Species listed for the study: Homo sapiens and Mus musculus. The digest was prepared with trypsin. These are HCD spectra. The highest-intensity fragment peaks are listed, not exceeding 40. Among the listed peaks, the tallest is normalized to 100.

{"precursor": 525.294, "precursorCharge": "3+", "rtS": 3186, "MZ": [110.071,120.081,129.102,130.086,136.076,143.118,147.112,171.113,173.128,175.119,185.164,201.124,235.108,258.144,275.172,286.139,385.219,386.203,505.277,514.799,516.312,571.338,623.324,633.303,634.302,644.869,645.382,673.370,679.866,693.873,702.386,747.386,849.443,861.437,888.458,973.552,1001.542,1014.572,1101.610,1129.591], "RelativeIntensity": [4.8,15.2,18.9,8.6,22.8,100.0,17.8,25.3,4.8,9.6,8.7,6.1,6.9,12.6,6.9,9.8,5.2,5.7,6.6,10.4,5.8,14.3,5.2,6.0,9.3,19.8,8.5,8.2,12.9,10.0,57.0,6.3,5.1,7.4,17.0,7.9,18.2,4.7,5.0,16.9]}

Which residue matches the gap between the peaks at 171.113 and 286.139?
The interval measures 115.026 and matches aspartate (D), residue mass 115.027.

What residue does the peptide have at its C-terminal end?
Lysine [K].

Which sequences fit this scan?
GIDFIGRDALLQQK (prob. 99%)

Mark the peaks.
imm F = 120.081, y1-H2O = 129.102, y1-NH3 = 130.086, a2 = 143.118, y1 = 147.112, b2 = 171.113, a3 = 258.144, y2 = 275.172, b3 = 286.139, y3-H2O = 385.219, y3-NH3 = 386.203, y9++ = 514.799, y4 = 516.312, y10++ = 571.338, y11++ = 644.869, y12-NH3++ = 693.873, y12++ = 702.386

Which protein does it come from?
Pyruvate dehydrogenase phosphatase regulatory subunit, mitochondrial (Pdpr, Q7TSQ8, Mus musculus), residues 745 to 758.

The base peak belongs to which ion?
The peak at m/z 143.118 is a2: the first 2 residues (GI), charge 1+, minus CO.

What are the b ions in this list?
b2 and b3.